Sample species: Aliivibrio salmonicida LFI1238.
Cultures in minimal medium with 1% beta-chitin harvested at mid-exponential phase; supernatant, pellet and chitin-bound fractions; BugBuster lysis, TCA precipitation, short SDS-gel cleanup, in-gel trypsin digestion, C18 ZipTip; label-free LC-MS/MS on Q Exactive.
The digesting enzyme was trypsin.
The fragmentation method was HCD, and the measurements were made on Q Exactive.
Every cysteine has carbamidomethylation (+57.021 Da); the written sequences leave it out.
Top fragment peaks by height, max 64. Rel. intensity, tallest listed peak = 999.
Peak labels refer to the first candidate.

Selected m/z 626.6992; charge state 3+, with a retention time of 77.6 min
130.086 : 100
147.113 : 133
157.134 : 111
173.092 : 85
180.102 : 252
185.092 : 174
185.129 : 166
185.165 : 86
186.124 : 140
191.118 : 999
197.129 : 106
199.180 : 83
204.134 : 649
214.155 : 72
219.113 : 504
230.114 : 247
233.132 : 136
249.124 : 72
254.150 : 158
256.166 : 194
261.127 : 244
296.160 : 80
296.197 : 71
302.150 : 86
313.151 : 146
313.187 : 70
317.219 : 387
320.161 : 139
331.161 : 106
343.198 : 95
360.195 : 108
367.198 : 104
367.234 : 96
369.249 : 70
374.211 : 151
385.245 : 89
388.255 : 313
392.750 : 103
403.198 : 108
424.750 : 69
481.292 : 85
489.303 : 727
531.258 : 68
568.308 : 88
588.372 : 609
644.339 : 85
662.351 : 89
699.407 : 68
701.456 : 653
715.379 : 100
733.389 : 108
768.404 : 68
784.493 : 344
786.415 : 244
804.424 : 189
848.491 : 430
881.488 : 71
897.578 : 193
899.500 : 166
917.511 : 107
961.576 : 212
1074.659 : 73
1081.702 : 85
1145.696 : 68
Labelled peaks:
m/z 191.118: a2
m/z 489.303: y5
m/z 701.456: y7
m/z 204.134: y2
m/z 588.372: y6
m/z 219.113: b2
m/z 848.491: y8
m/z 317.219: y3
m/z 784.493: y8-CH4SO
m/z 388.255: y4
m/z 230.114: int TQ
m/z 261.127: int LM[+15.9949]
m/z 786.415: b8-H2O
m/z 961.576: y9
m/z 256.166: int LAA
m/z 897.578: y9-CH4SO
m/z 804.424: b8
m/z 185.129: int LA
m/z 899.500: b9-H2O
m/z 374.211: int LLM[+15.9949]
m/z 313.151: int TTQ-H2O
m/z 186.124: y2-H2O
m/z 320.161: b3
m/z 233.132: int LM[+15.9949]-CO
m/z 147.113: y1
m/z 157.134: int LA-CO
m/z 403.198: b4-H2O
m/z 360.195: int M[+15.9949]LV
m/z 733.389: b7
m/z 917.511: b9
m/z 331.161: int TTQ
m/z 392.750: y8-CH4SO(2+)
m/z 715.379: b7-H2O
m/z 130.086: y1-NH3
m/z 343.198: int TQL
m/z 662.351: b6
m/z 385.245: int LVTA
m/z 302.150: b3-H2O
m/z 481.292: y9(2+)
m/z 644.339: b6-H2O
m/z 173.092: int TA
m/z 1081.702: y11-CH4SO
m/z 1074.659: y10
m/z 249.124: int FT
m/z 313.187: int QLA
m/z 369.249: int LAAL
m/z 424.750: y8(2+)
m/z 531.258: b5-H2O
m/z 1145.696: y11
Peptide: AFTTQLAALLM[+15.9949]LVTALGK, probability 99%
Precursor error: +3.3 ppm | Bonds covered: 14 of 17 | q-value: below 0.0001 | Protein's organism: Aliivibrio salmonicida